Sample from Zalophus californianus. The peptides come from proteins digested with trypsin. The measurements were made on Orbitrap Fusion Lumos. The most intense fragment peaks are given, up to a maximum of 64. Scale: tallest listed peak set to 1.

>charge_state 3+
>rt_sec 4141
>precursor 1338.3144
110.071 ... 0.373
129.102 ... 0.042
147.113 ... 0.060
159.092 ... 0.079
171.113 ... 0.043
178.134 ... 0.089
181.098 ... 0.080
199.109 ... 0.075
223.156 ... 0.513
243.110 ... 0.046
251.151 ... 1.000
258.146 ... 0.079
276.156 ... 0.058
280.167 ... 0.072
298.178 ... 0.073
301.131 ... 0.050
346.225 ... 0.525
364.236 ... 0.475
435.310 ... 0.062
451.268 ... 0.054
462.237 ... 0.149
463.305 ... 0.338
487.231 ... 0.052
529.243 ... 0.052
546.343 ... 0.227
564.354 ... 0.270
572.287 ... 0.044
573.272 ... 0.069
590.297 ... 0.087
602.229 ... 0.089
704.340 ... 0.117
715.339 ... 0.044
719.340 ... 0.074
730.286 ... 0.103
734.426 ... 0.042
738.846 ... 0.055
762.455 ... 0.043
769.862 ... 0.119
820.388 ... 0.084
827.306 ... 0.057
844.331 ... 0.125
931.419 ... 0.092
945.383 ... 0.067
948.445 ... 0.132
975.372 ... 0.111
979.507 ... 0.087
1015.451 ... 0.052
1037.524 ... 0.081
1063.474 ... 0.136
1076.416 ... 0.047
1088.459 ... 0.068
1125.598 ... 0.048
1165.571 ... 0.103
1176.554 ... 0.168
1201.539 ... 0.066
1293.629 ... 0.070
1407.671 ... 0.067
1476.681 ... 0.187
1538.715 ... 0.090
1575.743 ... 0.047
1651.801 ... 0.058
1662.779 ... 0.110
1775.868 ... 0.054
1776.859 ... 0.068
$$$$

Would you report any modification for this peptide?
Yes. To be listed: carbamidomethylation on C9.

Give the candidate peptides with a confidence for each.
HLIVTPTGC(cam)GEQNMIGMTPTVISVHYLDQTEQWEK
P(correct): 0.99

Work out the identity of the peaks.
147.11  y1
276.16  y2
462.24  y3
590.30  y4
719.34  y5
820.39  y6
948.45  y7
1063.47  y8
1176.55  y9
1476.68  y11
738.85  y11++
1575.74  y12
1662.78  y13
1775.87  y14
251.15  b2
364.24  b3
463.31  b4
564.35  b5
762.46  b7
979.51  b9
1165.57  b11
1293.63  b12
1407.67  b13
704.34  b13++
1538.72  b14
769.86  b14++
1651.80  b15
129.10  y1-H2O
258.15  y2-H2O
572.29  y4-H2O
573.27  y4-NH3
931.42  y7-NH3
346.23  b3-H2O
546.34  b5-H2O
223.16  a2
435.31  a4
171.11  internal IG
181.10  internal TP-H2O
199.11  internal TP
243.11  internal QN
280.17  internal VTP-H2O
298.18  internal VTP
301.13  internal HY
487.23  internal SVHY
529.24  internal HYLD
602.23  internal PTGC(cam)GE
110.07  imm(H)
159.09  imm(W)
1776.86  y14 isotope

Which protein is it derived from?
Complement C3 (C3, A0A6J2C6Z1), residues 1001 to 1035.

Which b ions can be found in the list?
b2, b3, b4, b5, b7, b9, b11, b12, b13, b14 and b15.

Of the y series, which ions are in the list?
y1, y2, y3, y4, y5, y6, y7, y8, y9, y11, y12, y13 and y14.